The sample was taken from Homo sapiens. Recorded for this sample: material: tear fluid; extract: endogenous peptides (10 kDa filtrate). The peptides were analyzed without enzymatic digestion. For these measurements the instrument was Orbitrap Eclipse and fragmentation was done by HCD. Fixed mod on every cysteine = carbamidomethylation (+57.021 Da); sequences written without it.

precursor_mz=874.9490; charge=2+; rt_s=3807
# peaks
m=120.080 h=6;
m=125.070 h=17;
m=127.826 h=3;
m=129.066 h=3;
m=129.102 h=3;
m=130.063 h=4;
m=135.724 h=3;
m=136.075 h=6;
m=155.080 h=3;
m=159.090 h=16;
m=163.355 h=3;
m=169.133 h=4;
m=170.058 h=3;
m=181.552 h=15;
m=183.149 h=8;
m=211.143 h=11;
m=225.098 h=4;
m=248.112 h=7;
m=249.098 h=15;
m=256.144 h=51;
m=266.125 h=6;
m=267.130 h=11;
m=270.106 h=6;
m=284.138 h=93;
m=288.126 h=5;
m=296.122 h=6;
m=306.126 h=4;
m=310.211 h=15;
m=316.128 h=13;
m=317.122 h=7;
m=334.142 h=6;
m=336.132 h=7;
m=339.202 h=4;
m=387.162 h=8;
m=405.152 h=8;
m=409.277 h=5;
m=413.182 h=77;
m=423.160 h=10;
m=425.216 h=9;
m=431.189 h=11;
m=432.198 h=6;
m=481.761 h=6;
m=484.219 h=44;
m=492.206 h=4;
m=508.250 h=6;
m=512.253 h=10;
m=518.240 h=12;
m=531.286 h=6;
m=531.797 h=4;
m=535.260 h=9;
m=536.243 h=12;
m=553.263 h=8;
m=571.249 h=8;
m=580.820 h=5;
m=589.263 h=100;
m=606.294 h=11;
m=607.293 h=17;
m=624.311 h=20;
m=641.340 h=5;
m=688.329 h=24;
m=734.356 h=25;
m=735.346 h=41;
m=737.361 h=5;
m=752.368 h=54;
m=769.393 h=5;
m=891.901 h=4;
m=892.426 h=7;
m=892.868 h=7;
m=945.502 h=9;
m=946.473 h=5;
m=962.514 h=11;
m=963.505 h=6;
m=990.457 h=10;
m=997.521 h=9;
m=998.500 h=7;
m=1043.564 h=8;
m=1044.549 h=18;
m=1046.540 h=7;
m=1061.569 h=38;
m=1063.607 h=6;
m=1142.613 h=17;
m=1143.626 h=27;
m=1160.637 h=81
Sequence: QHSSLAQPLVVPWEAS
Reliability: 0.99
Not ruled out: n/a
Modified residues: none
Molecular formula: C79H121N21O24
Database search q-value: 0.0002
Protein match: Zinc-alpha-2-glycoprotein (AZGP1, P25311)
Protein positions: 283-298
Organism: Homo sapiens
Neutral mass: 1747.883 Da
Assigned peaks:
306.126	y3 +EAS
492.206	y4 +W
589.263	y5 +P
688.329	y6 +V
997.521	y9 +PLV
266.125	b2 +QH
553.263	b5 +SSL
624.311	b6 +A
752.368	b7 +Q
425.216	b8²⁺ +P
962.514	b9 +L
481.761	b9²⁺
1061.569	b10 +V
531.286	b10²⁺
1160.637	b11 +V
580.820	b11²⁺
571.249	y5-H2O
769.393	y7-H2O
248.112	b2-H2O
249.098	b2-NH3
336.132	b3-NH3
423.160	b4-NH3
535.260	b5-H2O
536.243	b5-NH3
606.294	b6-H2O
607.293	b6-NH3
734.356	b7-H2O
735.346	b7-NH3
1043.564	b10-H2O
1044.549	b10-NH3
1142.613	b11-H2O
1143.626	b11-NH3
183.149	int(PL-CO)
211.143	int(PL)
225.098	int(HS)
256.144	int(PW-CO)
284.138	int(PW)
310.211	int(PLV)
316.128	int(WE)
339.202	int(QPL)
409.277	int(PLVV)
413.182	int(PWE)
484.219	int(PWEA)
159.090	immonium W